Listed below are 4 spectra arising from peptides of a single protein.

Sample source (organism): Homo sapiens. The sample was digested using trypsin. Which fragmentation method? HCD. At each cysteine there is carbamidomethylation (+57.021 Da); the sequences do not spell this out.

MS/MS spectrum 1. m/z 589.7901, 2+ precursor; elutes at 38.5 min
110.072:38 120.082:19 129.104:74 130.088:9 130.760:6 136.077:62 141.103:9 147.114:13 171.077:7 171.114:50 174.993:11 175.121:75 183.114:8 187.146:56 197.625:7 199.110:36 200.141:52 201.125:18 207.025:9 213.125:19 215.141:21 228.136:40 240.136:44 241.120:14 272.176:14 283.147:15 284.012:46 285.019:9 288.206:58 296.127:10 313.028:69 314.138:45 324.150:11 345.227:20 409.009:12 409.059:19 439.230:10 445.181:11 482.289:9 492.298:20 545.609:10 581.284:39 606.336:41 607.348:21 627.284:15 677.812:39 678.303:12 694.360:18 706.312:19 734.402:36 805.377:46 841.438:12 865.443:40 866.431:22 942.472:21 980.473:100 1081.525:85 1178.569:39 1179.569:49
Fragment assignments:
120.08	imm(F)
171.11	a2
175.12	y1
199.11	b2
288.21	y2
296.13	b3-18
314.14	b3
345.23	y3
445.18	b4
492.30	y4
581.28	precursor-17^2
606.34	y5
734.40	y6
865.44	y7
980.47	y8
1081.53	y9
1178.57	precursor
1179.57	precursor iso1
Peptide: PTDMQNFGLR (0.99)

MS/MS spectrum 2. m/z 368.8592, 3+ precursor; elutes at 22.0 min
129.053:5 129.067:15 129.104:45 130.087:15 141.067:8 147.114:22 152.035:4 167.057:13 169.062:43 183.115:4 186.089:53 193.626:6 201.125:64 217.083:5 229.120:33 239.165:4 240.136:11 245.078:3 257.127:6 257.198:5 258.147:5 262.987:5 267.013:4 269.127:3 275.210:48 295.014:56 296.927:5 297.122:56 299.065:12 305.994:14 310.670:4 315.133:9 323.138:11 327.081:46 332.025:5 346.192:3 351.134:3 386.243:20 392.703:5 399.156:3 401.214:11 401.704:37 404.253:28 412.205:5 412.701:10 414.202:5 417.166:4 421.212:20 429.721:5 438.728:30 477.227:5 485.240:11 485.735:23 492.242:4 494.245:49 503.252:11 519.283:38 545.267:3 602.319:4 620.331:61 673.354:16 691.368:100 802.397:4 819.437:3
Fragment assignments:
129.10	y1-18
130.09	y1-17
147.11	y1
186.09	int. GQ
193.63	y3-18^2
201.13	a2
217.08	int. TD
229.12	b2
245.08	int. DE
257.13	int. GQA
257.20	y2-18
258.15	a3
275.21	y2
297.12	int. EGQ-18
310.67	y5^2
315.13	int. EGQ
346.19	y6^2
386.24	y3-18
401.21	y7-18^2
401.70	y7-17^2
404.25	y3
414.20	b4
417.17	int. ATDE
429.72	y8-18^2
438.73	y8^2
485.24	b5
494.25	y9-18^2
503.25	y9^2
519.28	y4
602.32	y5-18
620.33	y5
673.35	y6-18
691.37	y6
802.40	y7-17
819.44	y7
Peptide: VEGQATDEKK (0.99)

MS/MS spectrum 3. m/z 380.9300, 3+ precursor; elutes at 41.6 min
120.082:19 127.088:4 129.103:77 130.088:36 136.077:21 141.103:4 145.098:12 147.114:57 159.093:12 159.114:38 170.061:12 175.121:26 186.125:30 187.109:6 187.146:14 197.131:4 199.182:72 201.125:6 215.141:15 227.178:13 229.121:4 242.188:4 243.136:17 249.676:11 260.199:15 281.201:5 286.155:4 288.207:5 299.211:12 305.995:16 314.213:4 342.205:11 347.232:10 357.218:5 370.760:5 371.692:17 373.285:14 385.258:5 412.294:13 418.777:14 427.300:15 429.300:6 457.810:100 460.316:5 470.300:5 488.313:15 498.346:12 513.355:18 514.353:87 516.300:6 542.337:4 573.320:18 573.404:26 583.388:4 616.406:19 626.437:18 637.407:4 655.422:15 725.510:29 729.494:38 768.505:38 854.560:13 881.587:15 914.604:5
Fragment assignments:
129.10	y1-18
130.09	y1-17
147.11	y1
186.13	int. GK
187.15	y3^2
199.18	a2
201.13	int. DI-28
227.18	b2
229.12	int. DI
242.19	y2-18
260.20	y2
299.21	int. LGK
342.21	int. DII
357.22	int. LKD
373.29	y3
412.29	b4
429.30	y7^2
457.81	y8^2
470.30	y4-18
488.31	y4
514.35	y9^2
616.41	y5
729.49	y6
768.51	b7
881.59	b8
914.60	y8
Peptide: LLGKLKDIIK (0.99)

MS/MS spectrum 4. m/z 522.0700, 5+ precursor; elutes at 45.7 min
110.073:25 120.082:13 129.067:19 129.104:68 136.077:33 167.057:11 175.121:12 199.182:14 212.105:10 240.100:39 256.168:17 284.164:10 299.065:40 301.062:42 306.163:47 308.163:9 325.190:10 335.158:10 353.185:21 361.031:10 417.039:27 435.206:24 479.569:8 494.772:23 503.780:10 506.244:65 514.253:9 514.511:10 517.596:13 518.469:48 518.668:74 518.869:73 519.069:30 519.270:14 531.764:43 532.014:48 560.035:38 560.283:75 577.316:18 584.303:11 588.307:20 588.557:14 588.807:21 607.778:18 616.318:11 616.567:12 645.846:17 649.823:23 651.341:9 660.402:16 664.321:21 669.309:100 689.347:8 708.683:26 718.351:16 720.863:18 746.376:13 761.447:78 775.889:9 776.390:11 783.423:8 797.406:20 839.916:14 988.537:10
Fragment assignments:
110.07	imm(H)
120.08	imm(F)
136.08	imm(Y)
175.12	y1
240.10	b2-17
306.16	y2
335.16	y5^2
353.19	b3-17
435.21	y3
503.78	b9-18^2
506.24	y4
518.47	precursor-18^5
518.67	precursor-17^5
518.87	precursor-17^5 iso1
519.07	precursor-17^5 iso2
519.27	precursor-17^5 iso3
577.32	b10-18^2
584.30	y9^2
645.85	b11-18^2
649.82	y10^2
669.31	y5
708.68	y17^3
718.35	y11^2
746.38	y18^3
775.89	b13-18^2
776.39	b13-18^2 iso1
797.41	y6
839.92	b14-18^2
Peptide: QQLLADRQAFHMEQLKYAEMR (0.99)

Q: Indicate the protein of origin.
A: SWI/SNF complex subunit SMARCC2 (SMARCC2, Q8TAQ2).

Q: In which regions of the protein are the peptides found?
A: LLGKLKDIIK (152-161), PTDMQNFGLR (569-578), VEGQATDEKK (761-770), QQLLADRQAFHMEQLKYAEMR (925-945).

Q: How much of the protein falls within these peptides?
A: They cover 51 of 1214 residues (4%).